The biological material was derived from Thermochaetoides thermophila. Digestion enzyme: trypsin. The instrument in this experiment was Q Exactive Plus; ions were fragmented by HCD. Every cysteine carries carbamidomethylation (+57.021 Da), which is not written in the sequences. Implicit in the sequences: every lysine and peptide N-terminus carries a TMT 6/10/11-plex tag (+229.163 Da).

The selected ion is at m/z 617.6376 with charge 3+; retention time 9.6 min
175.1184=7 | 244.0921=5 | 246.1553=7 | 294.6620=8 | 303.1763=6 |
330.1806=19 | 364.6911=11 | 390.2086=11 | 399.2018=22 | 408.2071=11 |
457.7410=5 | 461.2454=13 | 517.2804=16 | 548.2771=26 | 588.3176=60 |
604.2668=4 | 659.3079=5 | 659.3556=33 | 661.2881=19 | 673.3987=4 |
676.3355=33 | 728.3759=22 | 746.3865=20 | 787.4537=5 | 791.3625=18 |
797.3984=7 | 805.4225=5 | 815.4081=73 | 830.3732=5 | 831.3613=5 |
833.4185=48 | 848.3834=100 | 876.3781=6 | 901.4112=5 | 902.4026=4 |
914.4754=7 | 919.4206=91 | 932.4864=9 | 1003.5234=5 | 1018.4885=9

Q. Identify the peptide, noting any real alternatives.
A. ASEAASSVAGDQSASGAR
Est. probability: 0.99

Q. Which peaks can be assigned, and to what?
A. [(175.1184, "y1"), (246.1553, "y2"), (303.1763, "y3"), (390.2086, "y4"), (461.2454, "y5"), (548.2771, "y6"), (676.3355, "y7"), (791.3625, "y8"), (848.3834, "y9"), (919.4206, "y10"), (1018.4885, "y11"), (517.2804, "b3"), (588.3176, "b4"), (659.3556, "b5"), (746.3865, "b6"), (833.4185, "b7"), (932.4864, "b8"), (1003.5234, "b9"), (659.3079, "y7-NH3"), (830.3732, "y9-H2O"), (831.3613, "y9-NH3"), (901.4112, "y10-H2O"), (728.3759, "b6-H2O"), (815.4081, "b7-H2O"), (914.4754, "b8-H2O"), (805.4225, "a7"), (244.0921, "DQ internal")]

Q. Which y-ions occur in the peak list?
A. y1, y2, y3, y4, y5, y6, y7, y8, y9, y10 and y11.

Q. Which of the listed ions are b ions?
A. b3, b4, b5, b6, b7, b8 and b9.